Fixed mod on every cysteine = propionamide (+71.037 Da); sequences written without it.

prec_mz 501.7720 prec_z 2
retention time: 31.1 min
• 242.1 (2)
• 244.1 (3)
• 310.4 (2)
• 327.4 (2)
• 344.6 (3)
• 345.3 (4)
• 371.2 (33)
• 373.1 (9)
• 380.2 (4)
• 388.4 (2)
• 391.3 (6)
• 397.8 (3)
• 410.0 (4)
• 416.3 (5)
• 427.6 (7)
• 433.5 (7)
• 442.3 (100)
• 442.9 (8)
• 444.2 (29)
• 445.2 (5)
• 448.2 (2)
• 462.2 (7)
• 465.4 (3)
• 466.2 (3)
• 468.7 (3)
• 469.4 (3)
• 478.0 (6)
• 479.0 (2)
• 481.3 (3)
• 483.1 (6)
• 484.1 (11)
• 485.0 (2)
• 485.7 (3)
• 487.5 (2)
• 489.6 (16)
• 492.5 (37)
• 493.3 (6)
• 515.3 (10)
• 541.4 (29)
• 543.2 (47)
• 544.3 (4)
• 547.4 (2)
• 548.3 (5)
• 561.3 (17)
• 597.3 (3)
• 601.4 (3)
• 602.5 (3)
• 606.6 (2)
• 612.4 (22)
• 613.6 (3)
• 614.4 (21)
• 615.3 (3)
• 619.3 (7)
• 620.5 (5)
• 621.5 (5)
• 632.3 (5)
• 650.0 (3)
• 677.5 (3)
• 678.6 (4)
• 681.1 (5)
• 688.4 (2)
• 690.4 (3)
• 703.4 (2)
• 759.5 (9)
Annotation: y3 at 371.2, y4 at 442.3, y5 at 541.4, y6 at 612.4, y7 at 759.5, b2 at 244.1, b3 at 391.3, b4 at 462.2, b5 at 561.3, b6 at 632.3, b3-H2O at 373.1, b4-H2O at 444.2, b5-H2O at 543.2, b6-H2O at 614.4, prec-H2O++ at 492.5, y6 13C at 613.6
First choice: ENFAVAPVR
Estimated confidence: very high, 99%
Other candidates: nothing close
Molecular formula: C45H71N13O13; Theoretical neutral mass: 1001.5294 Da; Error: +0.0 ppm; Bond coverage: 5 of 8

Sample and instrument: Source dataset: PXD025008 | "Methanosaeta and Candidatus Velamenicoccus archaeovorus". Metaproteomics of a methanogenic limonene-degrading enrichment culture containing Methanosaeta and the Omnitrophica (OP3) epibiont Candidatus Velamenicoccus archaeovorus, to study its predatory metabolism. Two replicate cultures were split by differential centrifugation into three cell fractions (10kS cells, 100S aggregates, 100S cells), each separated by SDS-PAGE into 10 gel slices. Sample conditions: run type: fraction series; organism: Methanosaeta and Candidatus Velamenicoccus archaeovorus (enrichment culture); material: cells; medium: methanogenic medium with limonene as carbon source; extract: 10 000 S pellet (10kS cells); fraction: gel slice 04. The digest was prepared with trypsin. Peptides were fragmented with CID and the spectra were recorded on LTQ Orbitrap Velos. Fragment masses are of low resolution, good to about 0.5 m/z.